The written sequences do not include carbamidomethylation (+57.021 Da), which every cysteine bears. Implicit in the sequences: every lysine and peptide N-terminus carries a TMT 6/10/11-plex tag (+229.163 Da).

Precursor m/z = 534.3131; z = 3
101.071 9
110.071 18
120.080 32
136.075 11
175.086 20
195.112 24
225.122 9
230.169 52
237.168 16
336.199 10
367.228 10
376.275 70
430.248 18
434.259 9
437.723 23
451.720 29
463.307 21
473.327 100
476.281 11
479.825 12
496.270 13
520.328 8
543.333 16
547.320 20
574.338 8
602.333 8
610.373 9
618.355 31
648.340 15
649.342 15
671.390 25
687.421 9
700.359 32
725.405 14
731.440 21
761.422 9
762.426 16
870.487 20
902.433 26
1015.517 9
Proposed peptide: AELQAQLAALSTR (prob. 0.99)
Calculated monoisotopic mass: 1599.9147 Da | Precursor error: +1.7 ppm | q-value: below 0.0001 | Protein: Golgin A3 (GOLGA3, A0ABI8A1W2) | Location: 390-402 | Protein's organism: Felis catus | Order not shown by the fragments: A1-E2, A5-Q6, L10-R13
Assigned peaks:
- 476.28: y4
- 547.32: y5
- 618.36: y6
- 731.44: y7
- 430.25: b2
- 543.33: b3
- 671.39: b4
- 870.49: b6
- 725.41: b5-NH3
- 101.07: Imm-Q
- 230.17: tag ion

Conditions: The sample was taken from Felis catus. Enzymatic digestion was performed using trypsin. Instrument = Orbitrap Fusion Lumos.